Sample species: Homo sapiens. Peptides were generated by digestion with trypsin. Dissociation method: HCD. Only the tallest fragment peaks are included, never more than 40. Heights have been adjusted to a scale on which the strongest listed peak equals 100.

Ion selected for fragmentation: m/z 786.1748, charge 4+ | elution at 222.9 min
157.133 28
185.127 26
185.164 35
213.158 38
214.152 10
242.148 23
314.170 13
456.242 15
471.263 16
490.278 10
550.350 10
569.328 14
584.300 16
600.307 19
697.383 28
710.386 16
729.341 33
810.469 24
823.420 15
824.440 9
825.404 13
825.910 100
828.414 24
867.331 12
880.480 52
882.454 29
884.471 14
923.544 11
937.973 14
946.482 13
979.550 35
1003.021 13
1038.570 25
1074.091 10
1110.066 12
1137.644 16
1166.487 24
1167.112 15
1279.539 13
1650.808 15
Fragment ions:
157.133 → a(2)
185.127 → b(2)
185.164 → int(VL-CO)
213.158 → int(VL)
214.152 → int(QI-CO)
242.148 → int(QI)
314.170 → b(3)
456.242 → b(5)
584.300 → b(6)
697.383 → b(7)
810.469 → b(8)
825.910 → y(14)²⁺
882.454 → y(15)²⁺
923.544 → b(9)
937.973 → y(16)-NH3²⁺
946.482 → y(16)²⁺
1003.021 → y(17)²⁺
1038.570 → b(10)
1110.066 → y(19)²⁺
1137.644 → b(11)
1650.808 → y(14)
Hits:
1. ALEAAQIIIDVLQLPM(ox)SKEELVEESQTK (0.90)
Mods: oxidation on M16
Chemical formula: C137H233N33O48S
Calculated monoisotopic mass: 3140.6526 Da
Share of listed intensity explained: 59%
Backbone bonds with an ion: 12 of 27
Protein's organism: Homo sapiens
Stretches of unproven order: A1-L2, P15-K28